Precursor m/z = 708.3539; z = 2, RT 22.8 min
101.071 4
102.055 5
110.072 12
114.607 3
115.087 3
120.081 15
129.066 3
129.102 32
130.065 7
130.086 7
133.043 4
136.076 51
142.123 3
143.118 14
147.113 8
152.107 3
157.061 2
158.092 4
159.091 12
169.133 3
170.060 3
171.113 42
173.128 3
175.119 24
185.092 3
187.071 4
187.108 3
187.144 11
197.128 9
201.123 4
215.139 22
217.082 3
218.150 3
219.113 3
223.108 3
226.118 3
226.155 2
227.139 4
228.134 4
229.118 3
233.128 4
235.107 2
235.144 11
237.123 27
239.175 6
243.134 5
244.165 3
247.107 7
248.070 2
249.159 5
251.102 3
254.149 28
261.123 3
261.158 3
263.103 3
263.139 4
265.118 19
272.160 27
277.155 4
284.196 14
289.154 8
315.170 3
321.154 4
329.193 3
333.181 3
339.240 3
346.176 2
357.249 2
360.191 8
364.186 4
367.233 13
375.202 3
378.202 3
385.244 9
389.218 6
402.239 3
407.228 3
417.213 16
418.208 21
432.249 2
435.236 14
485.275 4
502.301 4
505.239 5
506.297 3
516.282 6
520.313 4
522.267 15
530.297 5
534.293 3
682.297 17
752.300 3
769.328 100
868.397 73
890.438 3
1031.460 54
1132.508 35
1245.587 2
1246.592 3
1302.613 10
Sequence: IGLTYVSC[Carbamidomethyl]SPYR (secure)
Mods: carbamidomethylation on C8
Monoisotopic mass: 1414.6915 Da
Intensity explained: 73%
Cleavages seen: 10 of 11
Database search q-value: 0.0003
Peak annotations: y(1) = 175.119, y(3) = 435.236, y(4) = 522.267, y(5) = 682.297, y(6) = 769.328, y(7) = 868.397, y(8) = 1031.460, y(9) = 1132.508, y(10) = 1245.587, y(11) = 1302.613, b(2) = 171.113, b(3) = 284.196, b(4) = 385.244, y(1)-17 = 158.092, y(2)-17 = 321.154, y(3)-17 = 418.208, y(4)-17 = 505.239, y(6)-17 = 752.300, b(4)-18 = 367.233, b(5)-18 = 530.297, a(2) = 143.118, a(4) = 357.249, internal SP = 185.092, internal VS = 187.108, internal LT-28 = 187.144, internal LT-18 = 197.128, internal LT = 215.139, internal PY-28 = 233.128, internal YV-28 = 235.144, internal TY-28 = 237.123, internal TY-18 = 247.107, internal SC[Carbamidomethyl] = 248.070, internal GLT-18 = 254.149, internal PY = 261.123, internal YV = 263.139, internal TY = 265.118, internal GLT = 272.160, internal TYV-18 = 346.176, internal LTY-18 = 360.191, internal TYV = 364.186, internal LTY = 378.202, imm C(cam) = 133.043, imm Y = 136.076, y(10) M+1 = 1246.592

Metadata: The digest was prepared with trypsin. How were the spectra acquired? On Q Exactive, using HCD.